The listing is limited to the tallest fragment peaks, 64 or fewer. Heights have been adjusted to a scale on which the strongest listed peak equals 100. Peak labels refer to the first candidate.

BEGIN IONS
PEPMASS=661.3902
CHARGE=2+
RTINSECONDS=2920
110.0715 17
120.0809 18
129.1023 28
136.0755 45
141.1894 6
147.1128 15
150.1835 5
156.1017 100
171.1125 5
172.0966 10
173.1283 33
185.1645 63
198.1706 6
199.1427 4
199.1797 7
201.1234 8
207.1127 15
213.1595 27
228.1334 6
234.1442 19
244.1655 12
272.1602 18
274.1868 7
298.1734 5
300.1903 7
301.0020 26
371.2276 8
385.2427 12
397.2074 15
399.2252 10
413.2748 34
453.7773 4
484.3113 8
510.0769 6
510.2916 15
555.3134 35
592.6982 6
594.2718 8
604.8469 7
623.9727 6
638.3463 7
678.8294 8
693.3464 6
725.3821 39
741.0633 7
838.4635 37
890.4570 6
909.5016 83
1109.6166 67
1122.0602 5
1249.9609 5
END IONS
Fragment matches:
129.1023: y1-18
136.0755: imm. Y
147.1128: y1
173.1283: int. LS-28
185.1645: a2
201.1234: int. LS
213.1595: b2
234.1442: y2
244.1655: int. K(+72.02)A-28
272.1602: int. K(+72.02)A
300.1903: int. VK(+72.02)
371.2276: int. VK(+72.02)A
385.2427: int. K(+72.02)AL
397.2074: y3
413.2748: b3
484.3113: b4
510.2916: y4
555.3134: y9^2
604.8469: y10^2
638.3463: y5
725.3821: y6
838.4635: y7
909.5016: y8
1109.6166: y9
Possible sequences:
#1 LVK(+72.02)ALSQLYSK - 0.90
Molecular formula: C61H104N14O18; Monoisotopic mass: 1320.7653 Da; Share of listed intensity explained: 67%; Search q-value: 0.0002; Measured neutral mass: 1320.766 Da; Order taken from the database: none

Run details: Sample organism: Frankliniella sp. BIOUG14947-G11. Sample conditions: material: whole insect; extract: anti-lactyllysine immunoaffinity enrichment. The proteins had been digested by trypsin. The mass spectrometer used was Q Exactive HF, with HCD as the fragmentation method.